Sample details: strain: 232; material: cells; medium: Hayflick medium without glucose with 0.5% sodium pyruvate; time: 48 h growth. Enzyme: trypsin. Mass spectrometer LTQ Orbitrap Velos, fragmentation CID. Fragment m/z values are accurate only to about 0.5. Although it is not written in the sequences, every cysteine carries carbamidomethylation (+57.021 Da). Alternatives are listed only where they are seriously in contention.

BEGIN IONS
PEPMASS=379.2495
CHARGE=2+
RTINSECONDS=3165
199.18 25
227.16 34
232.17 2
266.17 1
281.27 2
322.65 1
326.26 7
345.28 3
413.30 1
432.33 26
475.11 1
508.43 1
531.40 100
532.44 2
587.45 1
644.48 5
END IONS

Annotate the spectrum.
199.18 a2; 227.16 b2; 232.17 y2; 326.26 b3; 345.28 y3; 413.30 b4; 432.33 y4; 508.43 b5-H2O; 531.40 y5; 532.44 y5 isotope; 644.48 y6

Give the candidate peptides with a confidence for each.
ILVSIGR [0.99]

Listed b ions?
b2, b3 and b4.

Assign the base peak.
Ion: y5. m/z: 531.40. Corresponds to the last 5 residues (VSIGR), charge 1+.

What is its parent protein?
Dihydrolipoyl dehydrogenase (pdhD, Q600F1, Mesomycoplasma hyopneumoniae), residues 417 to 423.